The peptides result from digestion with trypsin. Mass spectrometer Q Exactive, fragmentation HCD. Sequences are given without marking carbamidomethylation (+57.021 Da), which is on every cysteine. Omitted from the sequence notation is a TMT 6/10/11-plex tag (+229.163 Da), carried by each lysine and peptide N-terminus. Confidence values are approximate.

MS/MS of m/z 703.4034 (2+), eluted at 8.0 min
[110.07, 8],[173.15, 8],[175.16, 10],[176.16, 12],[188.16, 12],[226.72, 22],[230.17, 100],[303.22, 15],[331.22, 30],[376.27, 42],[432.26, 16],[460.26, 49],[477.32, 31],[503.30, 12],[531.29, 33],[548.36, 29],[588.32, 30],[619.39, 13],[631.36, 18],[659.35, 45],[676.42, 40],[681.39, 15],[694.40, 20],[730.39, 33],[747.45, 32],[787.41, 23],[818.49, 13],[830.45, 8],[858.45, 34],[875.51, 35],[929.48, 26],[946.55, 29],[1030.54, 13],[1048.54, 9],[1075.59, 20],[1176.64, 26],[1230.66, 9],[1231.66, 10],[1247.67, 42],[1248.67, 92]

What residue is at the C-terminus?
K, that is, lysine.

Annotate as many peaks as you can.
| m/z | ion |
|---|---|
| 376.27 | y1 +K |
| 477.32 | y2 +T |
| 548.36 | y3 +A |
| 619.39 | y4 +A |
| 676.42 | y5 +G |
| 747.45 | y6 +A |
| 818.49 | y7 +A |
| 875.51 | y8 +G |
| 946.55 | y9 +A |
| 1075.59 | y10 +E |
| 331.22 | b1 +T |
| 460.26 | b2 +E |
| 531.29 | b3 +A |
| 588.32 | b4 +G |
| 659.35 | b5 +A |
| 730.39 | b6 +A |
| 787.41 | b7 +G |
| 858.45 | b8 +A |
| 929.48 | b9 +A |
| 1030.54 | b10 +T |
| 303.22 | a1 |
| 432.26 | a2 |
| 503.30 | a3 |
| 631.36 | a5 |
| 830.45 | a8 |
| 694.40 | p-H2O 2+ |
| 230.17 | whole tag |

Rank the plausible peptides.
TEAGAAGAATK
Assignment confidence: high, 99%